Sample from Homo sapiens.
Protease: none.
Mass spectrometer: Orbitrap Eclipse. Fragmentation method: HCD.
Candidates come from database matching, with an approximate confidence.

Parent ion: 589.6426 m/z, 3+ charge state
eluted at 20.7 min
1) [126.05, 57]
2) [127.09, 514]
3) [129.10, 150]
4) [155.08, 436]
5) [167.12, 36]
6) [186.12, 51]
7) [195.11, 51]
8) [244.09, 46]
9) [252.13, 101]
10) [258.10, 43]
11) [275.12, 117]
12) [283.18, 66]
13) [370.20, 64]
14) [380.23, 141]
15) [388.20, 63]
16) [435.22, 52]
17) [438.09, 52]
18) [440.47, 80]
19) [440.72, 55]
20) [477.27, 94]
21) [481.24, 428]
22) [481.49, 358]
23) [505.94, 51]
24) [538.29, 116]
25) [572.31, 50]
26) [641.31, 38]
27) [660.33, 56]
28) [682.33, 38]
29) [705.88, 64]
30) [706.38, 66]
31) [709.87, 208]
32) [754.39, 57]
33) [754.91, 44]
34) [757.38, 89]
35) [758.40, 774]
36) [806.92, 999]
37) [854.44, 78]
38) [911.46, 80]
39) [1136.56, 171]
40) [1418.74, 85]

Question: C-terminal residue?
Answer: Serine, S.

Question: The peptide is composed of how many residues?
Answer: 19 residues long.

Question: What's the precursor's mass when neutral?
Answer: The expression (m/z − 1.00728) × 3 evaluates to 1765.906 Da.

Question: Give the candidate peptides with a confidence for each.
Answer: GPPPPGKPQGPPPQGGSKS
Estimated probability: 0.99

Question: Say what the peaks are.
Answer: y_5 = 435.22 | y_7 +PQ = 660.33 | y_8 +P = 757.38 | y_9 +P = 854.44 | y_10 +G = 911.46 | y_12 +PQ = 1136.56 | y_15 +PGK = 1418.74 | y_15^2+ = 709.87 | y_16^2+ +P = 758.40 | y_16^3+ = 505.94 | y_17^2+ +P = 806.92 | y_17^3+ = 538.29 | b_2 +GP = 155.08 | b_3 +P = 252.13 | a_2 = 127.09 | internal PP-28 = 167.12 | internal GK = 186.12 | internal PP = 195.11 | internal PGK = 283.18 | internal PPGK = 380.23